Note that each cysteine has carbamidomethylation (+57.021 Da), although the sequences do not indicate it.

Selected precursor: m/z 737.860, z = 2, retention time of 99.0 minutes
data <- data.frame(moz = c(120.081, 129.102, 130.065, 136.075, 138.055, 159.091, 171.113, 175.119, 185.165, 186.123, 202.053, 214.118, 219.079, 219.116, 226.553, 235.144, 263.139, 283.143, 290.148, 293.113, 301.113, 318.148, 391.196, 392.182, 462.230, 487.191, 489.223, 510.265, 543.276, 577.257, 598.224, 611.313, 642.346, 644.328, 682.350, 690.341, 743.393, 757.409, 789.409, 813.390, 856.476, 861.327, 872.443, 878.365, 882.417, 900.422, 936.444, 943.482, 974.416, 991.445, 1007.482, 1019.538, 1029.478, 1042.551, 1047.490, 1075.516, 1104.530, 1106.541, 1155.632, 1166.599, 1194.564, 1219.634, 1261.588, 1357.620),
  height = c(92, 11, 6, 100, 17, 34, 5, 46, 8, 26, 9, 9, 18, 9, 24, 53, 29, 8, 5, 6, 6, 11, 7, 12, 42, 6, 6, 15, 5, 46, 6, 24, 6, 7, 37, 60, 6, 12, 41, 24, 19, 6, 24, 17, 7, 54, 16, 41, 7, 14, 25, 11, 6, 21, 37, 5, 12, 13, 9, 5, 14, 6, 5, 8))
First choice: not identified

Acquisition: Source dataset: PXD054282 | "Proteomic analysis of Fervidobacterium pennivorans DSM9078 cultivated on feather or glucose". Organism(s): Fervidobacterium pennivorans DSM 9078. Experimental condition: strain: DSM 9078; genome: CP003260. Proteins were cut into peptides with trypsin. Instrument | Orbitrap Exploris 480.